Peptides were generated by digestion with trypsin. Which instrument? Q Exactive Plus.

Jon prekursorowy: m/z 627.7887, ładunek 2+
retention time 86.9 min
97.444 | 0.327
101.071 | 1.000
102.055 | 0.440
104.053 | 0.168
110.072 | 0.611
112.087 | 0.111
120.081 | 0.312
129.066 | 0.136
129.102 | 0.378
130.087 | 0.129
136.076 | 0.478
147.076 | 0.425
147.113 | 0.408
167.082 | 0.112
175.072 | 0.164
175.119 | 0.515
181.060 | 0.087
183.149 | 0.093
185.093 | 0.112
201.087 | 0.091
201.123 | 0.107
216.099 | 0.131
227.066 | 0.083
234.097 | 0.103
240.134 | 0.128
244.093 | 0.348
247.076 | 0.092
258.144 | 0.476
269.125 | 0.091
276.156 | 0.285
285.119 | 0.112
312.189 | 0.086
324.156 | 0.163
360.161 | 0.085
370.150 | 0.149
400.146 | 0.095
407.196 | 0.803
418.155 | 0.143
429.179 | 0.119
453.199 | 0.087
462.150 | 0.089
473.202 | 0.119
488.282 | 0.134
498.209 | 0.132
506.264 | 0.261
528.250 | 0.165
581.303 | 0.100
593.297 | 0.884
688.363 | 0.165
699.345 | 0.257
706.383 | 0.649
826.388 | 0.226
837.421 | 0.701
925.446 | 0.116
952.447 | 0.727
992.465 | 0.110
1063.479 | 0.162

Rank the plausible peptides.
SSQDMLSVMEK 99%

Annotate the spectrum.
101.071 imm(Q)
102.055 imm(E)
104.053 imm(M)
129.102 y1-H2O
130.087 y1-NH3
147.076 a2
147.113 y1
175.072 b2
201.123 internal LS
216.099 internal SQ
244.093 internal QD
247.076 internal DM
258.144 y2-H2O
276.156 y2
285.119 b3-H2O
360.161 internal DML
400.146 b4-H2O
407.196 y3
418.155 b4
506.264 y4
593.297 y5
688.363 y6-H2O
706.383 y6
837.421 y7
952.447 y8
1063.479 y9-NH3